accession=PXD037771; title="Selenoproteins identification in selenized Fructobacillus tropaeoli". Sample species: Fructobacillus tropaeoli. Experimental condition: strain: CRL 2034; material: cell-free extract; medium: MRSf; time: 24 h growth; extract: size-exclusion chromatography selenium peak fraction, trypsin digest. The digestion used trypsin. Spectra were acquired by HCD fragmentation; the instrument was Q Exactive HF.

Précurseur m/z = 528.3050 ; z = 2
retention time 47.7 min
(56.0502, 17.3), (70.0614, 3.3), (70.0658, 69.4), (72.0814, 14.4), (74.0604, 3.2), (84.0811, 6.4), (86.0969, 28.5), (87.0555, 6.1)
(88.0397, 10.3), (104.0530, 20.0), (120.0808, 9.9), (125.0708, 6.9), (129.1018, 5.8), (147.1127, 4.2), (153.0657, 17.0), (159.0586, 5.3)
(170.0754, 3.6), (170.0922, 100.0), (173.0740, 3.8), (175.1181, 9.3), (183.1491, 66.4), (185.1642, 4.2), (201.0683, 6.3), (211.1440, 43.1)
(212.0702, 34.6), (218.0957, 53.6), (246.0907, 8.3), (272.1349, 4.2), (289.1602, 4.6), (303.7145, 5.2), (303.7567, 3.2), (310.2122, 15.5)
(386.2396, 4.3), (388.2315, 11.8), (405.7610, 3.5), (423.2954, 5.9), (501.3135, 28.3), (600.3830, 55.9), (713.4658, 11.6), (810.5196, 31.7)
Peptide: NMPIVLVNR
Est. probability: 0.99
Close rivals: -
Modified residues: none
Formula: C46H82N14O12S
Mass error: -0.3 ppm
Intensity explained: 66%
Neutral mass: 1054.595 Da
Residues the ladder does not order: N1-M2
Ions assigned: y1 at 175.1181; y2 at 289.1602; y3 at 388.2315; y4 at 501.3135; y5 at 600.3830; y6 at 713.4658; y7 at 810.5196; y7^2+ at 405.7610; b2 at 246.0907; y2-NH3 at 272.1349; a1 at 87.0555; a2 at 218.0957; int PI-CO at 183.1491; int PI at 211.1440; int PIV at 310.2122; int PIVL at 423.2954; Imm-P at 70.0658; Imm-V at 72.0814; Imm-L/I at 86.0969; Imm-M at 104.0530